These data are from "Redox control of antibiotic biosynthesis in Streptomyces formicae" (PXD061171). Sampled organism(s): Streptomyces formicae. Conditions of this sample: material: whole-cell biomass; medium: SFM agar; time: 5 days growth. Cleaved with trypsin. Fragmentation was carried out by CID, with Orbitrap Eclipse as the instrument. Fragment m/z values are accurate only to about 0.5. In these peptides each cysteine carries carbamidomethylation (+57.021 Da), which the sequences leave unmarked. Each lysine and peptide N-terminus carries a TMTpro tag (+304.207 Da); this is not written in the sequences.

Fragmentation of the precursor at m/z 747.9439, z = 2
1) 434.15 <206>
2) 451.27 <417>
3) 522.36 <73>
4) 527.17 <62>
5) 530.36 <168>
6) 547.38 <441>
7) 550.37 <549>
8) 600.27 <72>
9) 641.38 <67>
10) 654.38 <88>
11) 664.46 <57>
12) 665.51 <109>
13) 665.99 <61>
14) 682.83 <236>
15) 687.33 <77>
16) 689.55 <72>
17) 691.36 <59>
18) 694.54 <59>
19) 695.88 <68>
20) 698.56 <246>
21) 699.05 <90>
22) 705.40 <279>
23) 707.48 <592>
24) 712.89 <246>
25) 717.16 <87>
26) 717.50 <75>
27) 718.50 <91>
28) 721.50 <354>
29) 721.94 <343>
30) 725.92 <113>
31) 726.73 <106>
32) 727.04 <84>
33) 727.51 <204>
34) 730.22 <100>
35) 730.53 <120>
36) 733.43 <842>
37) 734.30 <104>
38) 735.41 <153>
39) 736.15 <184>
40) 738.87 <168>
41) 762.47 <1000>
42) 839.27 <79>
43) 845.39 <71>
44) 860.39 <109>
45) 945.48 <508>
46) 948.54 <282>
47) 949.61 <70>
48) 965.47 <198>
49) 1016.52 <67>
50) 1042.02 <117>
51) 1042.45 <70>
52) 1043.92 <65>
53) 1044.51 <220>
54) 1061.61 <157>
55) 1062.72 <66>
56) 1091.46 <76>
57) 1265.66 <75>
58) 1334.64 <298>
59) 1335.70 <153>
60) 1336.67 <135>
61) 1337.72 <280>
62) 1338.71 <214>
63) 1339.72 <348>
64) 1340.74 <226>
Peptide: ELWPDVK
How sure: 99%
Molecular formula: C58[13C]14H113N11[15N]4O18
Monoisotopic mass: 1493.8739 Da
Precursor mass error: -0.4 ppm
Measured neutral mass: 1493.873 Da
Residues the ladder does not order: none
Interpreted peaks: {"451.27": "y1", "550.37": "y2", "665.51": "y3", "762.47": "y4", "948.54": "y5", "1061.61": "y6", "434.15": "b1", "547.38": "b2", "733.43": "b3", "945.48": "b5", "1044.51": "b6", "522.36": "y6-H2O(2+)", "705.40": "a3", "1016.52": "a6", "738.87": "precursor-H2O(2+)", "734.30": "b3 isotope", "949.61": "y5 isotope", "1062.72": "y6 isotope"}